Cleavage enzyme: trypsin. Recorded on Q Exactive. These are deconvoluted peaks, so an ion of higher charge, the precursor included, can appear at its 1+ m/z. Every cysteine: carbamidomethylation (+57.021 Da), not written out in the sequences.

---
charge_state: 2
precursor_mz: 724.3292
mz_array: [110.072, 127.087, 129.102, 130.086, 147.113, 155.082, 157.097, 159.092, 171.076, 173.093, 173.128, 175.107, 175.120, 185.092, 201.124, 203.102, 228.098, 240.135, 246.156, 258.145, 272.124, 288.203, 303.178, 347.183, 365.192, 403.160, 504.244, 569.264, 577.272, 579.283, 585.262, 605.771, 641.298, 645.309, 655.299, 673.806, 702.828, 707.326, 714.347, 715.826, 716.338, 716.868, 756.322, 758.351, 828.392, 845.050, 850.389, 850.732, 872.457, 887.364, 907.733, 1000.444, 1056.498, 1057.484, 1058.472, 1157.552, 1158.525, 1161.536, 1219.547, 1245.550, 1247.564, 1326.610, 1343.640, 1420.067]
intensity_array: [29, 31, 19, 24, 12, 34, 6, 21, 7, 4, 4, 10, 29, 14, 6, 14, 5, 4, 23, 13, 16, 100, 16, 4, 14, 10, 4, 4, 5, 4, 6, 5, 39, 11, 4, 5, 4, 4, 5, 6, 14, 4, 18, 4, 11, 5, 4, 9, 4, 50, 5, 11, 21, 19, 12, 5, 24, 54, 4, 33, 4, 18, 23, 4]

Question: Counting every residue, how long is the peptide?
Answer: A total of 13 residues.

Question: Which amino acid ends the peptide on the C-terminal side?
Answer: That is arginine (R).

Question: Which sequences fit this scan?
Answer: TTSTGIMDHEEAR
P(correct): 0.99

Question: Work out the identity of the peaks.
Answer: y7 (887.364), y5 (641.298), y11 (1245.550), y1 (175.120), Imm-H (110.072), y10 (1158.525), y2 (246.156), y9 (1057.484), y6 (756.322), b3-H2O (272.124), b2-H2O (185.092), b2 (203.102), y8 (1000.444), a2 (175.107), parent-NH3++ (715.826), y12++ (673.806), y4 (504.244)

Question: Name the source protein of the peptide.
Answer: 40S ribosomal protein S15a (NEMVEDRAFT_v1g159589, A7RJV0), residues 105 to 117.